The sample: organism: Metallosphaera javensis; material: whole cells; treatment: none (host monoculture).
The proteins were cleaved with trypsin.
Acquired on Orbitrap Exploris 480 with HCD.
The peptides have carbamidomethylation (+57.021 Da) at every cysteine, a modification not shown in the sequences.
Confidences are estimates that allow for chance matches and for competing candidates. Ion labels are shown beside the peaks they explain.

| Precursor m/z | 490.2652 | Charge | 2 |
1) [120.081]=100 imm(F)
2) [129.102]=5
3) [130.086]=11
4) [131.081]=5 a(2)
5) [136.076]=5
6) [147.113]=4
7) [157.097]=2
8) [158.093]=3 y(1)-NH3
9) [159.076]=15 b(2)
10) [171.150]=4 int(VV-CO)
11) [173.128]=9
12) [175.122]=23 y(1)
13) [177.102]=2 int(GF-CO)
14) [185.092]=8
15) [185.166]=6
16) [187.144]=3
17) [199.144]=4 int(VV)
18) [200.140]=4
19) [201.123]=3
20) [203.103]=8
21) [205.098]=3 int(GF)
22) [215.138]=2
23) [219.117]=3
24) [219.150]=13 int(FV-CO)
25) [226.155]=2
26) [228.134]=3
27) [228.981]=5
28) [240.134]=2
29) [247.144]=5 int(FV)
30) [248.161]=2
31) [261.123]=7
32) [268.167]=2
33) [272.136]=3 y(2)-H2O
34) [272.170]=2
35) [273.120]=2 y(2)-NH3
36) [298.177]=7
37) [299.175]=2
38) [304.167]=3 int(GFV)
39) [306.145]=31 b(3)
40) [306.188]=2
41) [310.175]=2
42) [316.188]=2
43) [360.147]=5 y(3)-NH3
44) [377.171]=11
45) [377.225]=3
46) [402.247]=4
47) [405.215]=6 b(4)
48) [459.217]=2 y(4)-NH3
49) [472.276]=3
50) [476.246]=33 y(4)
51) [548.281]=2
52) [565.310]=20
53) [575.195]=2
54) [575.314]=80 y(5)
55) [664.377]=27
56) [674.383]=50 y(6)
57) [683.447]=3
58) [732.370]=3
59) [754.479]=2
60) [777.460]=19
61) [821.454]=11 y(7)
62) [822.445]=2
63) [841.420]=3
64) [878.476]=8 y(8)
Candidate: TGFVVVSDR (prob. 99%)
Modifications: none | Calculated monoisotopic mass: 978.5134 Da | Explained intensity: 65% | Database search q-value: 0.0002 | Residues the ladder does not order: V6-D8